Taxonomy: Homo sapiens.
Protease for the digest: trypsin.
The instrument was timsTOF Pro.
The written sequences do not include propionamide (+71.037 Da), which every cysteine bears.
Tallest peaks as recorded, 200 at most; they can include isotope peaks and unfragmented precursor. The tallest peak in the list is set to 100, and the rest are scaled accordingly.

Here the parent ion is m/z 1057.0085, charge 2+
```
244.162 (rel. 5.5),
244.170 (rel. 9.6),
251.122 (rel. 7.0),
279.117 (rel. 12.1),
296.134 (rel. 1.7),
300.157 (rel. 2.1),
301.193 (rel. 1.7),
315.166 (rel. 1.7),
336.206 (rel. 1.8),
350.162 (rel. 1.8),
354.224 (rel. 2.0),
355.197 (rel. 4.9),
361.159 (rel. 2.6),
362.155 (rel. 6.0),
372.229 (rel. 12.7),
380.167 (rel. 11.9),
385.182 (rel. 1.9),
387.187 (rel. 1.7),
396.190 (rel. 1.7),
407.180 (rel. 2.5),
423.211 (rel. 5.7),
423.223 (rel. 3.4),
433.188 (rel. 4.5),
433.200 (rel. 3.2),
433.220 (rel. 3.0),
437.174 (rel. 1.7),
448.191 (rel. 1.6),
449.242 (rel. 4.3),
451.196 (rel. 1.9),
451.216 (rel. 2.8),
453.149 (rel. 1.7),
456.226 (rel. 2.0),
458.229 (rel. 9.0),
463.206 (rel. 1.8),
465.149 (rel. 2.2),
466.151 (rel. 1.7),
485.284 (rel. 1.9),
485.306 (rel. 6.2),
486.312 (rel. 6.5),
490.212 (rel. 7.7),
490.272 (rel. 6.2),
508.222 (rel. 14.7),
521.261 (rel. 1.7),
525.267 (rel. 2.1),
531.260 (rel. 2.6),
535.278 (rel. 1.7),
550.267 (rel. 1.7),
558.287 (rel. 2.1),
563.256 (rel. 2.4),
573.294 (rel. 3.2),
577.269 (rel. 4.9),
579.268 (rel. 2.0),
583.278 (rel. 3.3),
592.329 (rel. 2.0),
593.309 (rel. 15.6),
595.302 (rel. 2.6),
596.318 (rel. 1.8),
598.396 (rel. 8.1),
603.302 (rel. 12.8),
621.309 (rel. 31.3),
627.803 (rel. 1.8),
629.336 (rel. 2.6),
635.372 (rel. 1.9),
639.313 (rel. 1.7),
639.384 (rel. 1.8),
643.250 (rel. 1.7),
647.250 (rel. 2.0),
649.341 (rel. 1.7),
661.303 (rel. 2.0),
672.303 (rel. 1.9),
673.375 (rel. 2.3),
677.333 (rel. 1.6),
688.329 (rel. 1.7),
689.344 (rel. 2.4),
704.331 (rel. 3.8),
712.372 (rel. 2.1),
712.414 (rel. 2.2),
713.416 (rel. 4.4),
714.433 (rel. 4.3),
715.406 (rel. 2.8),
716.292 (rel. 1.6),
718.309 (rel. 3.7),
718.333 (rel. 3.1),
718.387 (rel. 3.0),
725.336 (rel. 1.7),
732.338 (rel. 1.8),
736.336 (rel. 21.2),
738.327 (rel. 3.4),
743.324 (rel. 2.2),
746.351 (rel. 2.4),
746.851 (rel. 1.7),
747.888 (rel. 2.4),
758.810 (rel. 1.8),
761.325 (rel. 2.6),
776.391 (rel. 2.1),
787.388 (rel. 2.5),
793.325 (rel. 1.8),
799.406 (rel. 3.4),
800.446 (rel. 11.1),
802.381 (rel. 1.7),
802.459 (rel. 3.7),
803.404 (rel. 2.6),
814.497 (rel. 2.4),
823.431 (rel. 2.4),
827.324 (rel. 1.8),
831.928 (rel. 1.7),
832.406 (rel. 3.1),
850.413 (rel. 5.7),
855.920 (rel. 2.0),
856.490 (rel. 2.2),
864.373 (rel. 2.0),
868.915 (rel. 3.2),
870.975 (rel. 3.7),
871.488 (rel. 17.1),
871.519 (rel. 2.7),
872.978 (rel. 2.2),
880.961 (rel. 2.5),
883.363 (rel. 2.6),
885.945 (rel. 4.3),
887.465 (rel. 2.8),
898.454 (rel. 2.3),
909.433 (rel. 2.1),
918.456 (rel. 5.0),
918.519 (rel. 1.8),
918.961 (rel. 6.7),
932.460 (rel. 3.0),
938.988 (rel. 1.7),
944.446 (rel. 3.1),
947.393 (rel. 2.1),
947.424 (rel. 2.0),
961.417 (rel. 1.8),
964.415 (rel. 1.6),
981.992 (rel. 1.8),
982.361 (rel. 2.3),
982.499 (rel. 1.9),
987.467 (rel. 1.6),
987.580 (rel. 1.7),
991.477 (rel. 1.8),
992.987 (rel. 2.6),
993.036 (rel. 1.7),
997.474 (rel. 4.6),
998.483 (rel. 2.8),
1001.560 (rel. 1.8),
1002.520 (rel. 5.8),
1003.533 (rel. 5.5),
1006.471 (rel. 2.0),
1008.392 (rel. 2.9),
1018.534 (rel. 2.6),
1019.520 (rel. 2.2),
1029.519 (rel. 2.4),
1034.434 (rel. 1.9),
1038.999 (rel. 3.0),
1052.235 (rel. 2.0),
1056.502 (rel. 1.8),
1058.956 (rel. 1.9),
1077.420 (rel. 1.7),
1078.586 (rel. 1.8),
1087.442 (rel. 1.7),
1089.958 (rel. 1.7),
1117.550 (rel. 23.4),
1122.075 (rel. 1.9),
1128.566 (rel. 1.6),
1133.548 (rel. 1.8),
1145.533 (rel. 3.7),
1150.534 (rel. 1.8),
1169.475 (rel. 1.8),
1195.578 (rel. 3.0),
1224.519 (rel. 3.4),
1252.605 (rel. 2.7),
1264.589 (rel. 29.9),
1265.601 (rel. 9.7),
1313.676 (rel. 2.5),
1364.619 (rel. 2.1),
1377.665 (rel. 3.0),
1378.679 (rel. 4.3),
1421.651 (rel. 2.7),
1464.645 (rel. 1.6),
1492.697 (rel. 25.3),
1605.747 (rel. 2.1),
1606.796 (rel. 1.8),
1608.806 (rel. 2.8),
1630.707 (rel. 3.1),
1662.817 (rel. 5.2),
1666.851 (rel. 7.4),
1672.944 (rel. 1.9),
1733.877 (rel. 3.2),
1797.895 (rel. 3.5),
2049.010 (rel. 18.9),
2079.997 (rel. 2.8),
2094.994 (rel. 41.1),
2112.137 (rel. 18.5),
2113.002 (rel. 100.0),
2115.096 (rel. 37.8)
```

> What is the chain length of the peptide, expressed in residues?
The peptide has 19 residues.

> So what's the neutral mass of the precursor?
That works out to 2112.002 Da: (m/z − 1.00728) × 2.

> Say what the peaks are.
244.162 is y2; 251.122 is a2; 279.117 is b2; 355.197 is y3-NH3; 362.155 is b3-H2O; 372.229 is y3; 380.167 is b3; 387.187 is internal ASDI; 433.188 is b4-H2O; 451.196 is b4; 465.149 is internal M(ox)DMA; 485.306 is y4; 490.212 is b5-H2O; 508.222 is b5; 550.267 is y10-H2O++; 593.309 is a6; 598.396 is y5; 603.302 is b6-H2O; 621.309 is b6; 689.344 is y12++; 713.416 is y6; 718.333 is b7-H2O; 736.336 is b7; 738.327 is y13-NH3++; 800.446 is y7; 803.404 is y14++; 871.488 is y8; 909.433 is y17-NH3++; 932.460 is b9-CH4SO; 991.477 is y18++; 1002.520 is y9; 1117.550 is y10; 1224.519 is b11-H2O; 1264.589 is y11; 1265.601 is y11 iso1; 1313.676 is y12-CH4SO; 1377.665 is y12; 1378.679 is y12 iso1; 1492.697 is y13; 1662.817 is y15; 1733.877 is y16; 2113.002 is parent

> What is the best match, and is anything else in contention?
MFTAGIDLM(ox)DMASDILQPK
Certainty: 99%

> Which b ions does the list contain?
b2, b3, b4, b5, b6 and b7.